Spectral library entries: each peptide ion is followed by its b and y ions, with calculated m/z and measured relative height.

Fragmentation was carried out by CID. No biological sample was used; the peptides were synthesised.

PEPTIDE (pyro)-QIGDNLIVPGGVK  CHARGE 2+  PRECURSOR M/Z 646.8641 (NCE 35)
335.218:200 (y7++)
397.172:100 (b4)
457.277:9999 (y5)
511.215:400 (b5)
534.806:300 (y11++)
556.345:7499 (y6)
624.299:4099 (b6)
669.429:2600 (y7)
737.383:6899 (b7)
782.513:500 (y8)
836.451:7597 (b8)
896.556:100 (y9)
1146.615:100 (b12)

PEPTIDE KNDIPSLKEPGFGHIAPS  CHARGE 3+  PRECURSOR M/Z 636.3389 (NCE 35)
203.103:900 (y2)
274.140:200 (y3)
441.727:300 (y9++)
471.256:400 (b4)
513.285:400 (b9++)
570.296:200 (y11++)
581.304:100 (y6)
626.838:100 (y12++)
718.880:500 (y14++)
760.896:300 (b14++)
768.425:400 (b7)
775.422:300 (y15++)
817.438:1600 (b15++)
832.936:100 (y16++)
852.957:9999 (b16++)
882.447:900 (y9)
889.957:1200 (y17++)
896.520:200 (b8)
901.483:100 (b17++)
1011.489:100 (y10)
1025.563:100 (b9)

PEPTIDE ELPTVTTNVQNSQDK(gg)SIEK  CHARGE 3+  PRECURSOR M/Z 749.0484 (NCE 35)
476.271:555 (y4)
581.789:555 (y9++)
695.352:555 (y11++)
802.897:2222 (y13++)
853.421:9999 (y14++)
902.955:2222 (y15++)
953.479:1666 (y16++)
1002.006:5000 (y17++)

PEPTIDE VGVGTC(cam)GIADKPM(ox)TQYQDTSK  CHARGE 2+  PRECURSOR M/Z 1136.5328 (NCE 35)
335.193:833 (y3)
450.219:833 (y4)
578.278:417 (y5)
741.341:2084 (y6)
744.371:2084 (b8)
764.851:417 (y13++)
815.408:1250 (b9)
869.400:417 (y7)
930.435:9999 (b10)
969.440:417 (b18++)
970.448:1250 (y8)
980.443:1250 (y17++)
1008.954:1250 (y18++)
1058.530:6249 (b11)
1086.999:833 (y20++)
1214.536:7914 (y10)
1342.631:5834 (y11)
1403.666:833 (b14)
1457.658:2084 (y12)
1528.695:3750 (y13)
1531.724:1250 (b15)
1694.788:417 (b16)
1698.800:1250 (y15)
1937.873:1666 (b18)

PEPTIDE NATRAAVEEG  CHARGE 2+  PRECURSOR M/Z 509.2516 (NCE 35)
186.087:700 (b2)
205.082:1200 (y2)
257.640:200 (b5++)
287.135:300 (b3)
334.124:2099 (y3)
342.693:300 (b7++)
407.214:1400 (b8++)
416.712:300 (y8++)
433.193:1700 (y4)
443.236:1100 (b4)
452.230:500 (y9++)
471.736:9999 (b9++)
504.230:100 (y5)
575.267:500 (y6)
585.310:2600 (b6)
684.379:6899 (b7)
731.368:500 (y7)
813.421:5800 (b8)
832.416:1899 (y8)

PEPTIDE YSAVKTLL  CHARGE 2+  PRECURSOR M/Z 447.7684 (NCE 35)
132.102:500 (y1)
245.186:200 (y2)
251.103:4699 (b2)
322.140:400 (b3)
322.721:300 (y6++)
325.679:200 (b6++)
346.234:300 (y3)
366.237:100 (y7++)
382.221:1000 (b7++)
421.208:1200 (b4)
474.329:1999 (y4)
549.303:200 (b5)
573.397:2500 (y5)
644.434:9999 (y6)
650.351:400 (b6)
731.466:1899 (y7)
763.435:2900 (b7)

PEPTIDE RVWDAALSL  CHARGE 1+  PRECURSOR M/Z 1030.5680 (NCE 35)
442.256:400 (b3)
557.283:9999 (b4)
628.320:600 (b5)
699.357:500 (b6)
812.441:1000 (b7)
899.473:1100 (b8)